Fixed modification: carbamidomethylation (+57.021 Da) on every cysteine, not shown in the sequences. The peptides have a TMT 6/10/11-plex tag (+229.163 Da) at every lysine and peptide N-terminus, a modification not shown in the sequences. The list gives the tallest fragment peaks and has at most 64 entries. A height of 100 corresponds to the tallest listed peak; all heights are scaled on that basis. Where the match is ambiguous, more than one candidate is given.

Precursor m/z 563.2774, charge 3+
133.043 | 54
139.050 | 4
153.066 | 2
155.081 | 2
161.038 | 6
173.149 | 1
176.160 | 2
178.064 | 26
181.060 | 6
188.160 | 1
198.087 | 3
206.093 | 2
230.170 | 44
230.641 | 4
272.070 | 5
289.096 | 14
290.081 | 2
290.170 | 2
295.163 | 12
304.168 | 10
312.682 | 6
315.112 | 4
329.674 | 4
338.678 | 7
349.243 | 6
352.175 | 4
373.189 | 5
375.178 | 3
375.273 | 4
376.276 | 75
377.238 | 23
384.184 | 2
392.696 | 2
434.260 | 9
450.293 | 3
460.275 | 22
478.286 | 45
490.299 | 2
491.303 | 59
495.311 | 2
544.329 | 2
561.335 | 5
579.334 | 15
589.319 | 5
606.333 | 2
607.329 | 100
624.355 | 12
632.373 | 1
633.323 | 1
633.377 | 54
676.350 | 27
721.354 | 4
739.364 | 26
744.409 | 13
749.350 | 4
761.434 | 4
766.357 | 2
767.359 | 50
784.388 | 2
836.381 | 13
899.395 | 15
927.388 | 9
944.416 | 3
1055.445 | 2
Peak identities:
376.28 → y1 +K
491.30 → y2 +D
633.38 → y4 +AA
761.43 → y5 +Q
377.24 → b1 +F
478.29 → b2 +T
607.33 → b3 +E
767.36 → b4 +C
927.39 → b5 +C
1055.45 → b6 +Q
544.33 → y3-H2O
744.41 → y5-NH3
460.28 → b2-H2O
589.32 → b3-H2O
749.35 → b4-H2O
349.24 → a1
450.29 → a2
579.33 → a3
739.36 → a4
899.40 → a5
272.07 → internal EC-H2O
289.10 → internal CQ
290.08 → internal EC
133.04 → imm C(cam)
230.17 → tag ion
Putative peptide: FTECCQAADK 0.99
Monoisotopic mass: 1686.8111 Da | Intensity explained: 76% | Protein: Albumin (ALB, P02768) | Residues: 189-198 | Protein's organism: Homo sapiens | Neutral mass: 1686.810 Da | Order not fixed by the main ion series: none

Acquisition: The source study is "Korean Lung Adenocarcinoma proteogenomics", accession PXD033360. organism=Homo sapiens. Cryo-pulverized tissue lysed in 8 M urea, reduced, alkylated, LysC/trypsin digested, TMT 10-plex labelled, high-pH reversed-phase fractionated (24 fractions), nanoLC C18 50 cm, 180 min gradient, Q Exactive DDA HCD. The peptides come from proteins digested with trypsin. Instrument: Q Exactive; fragmentation: HCD.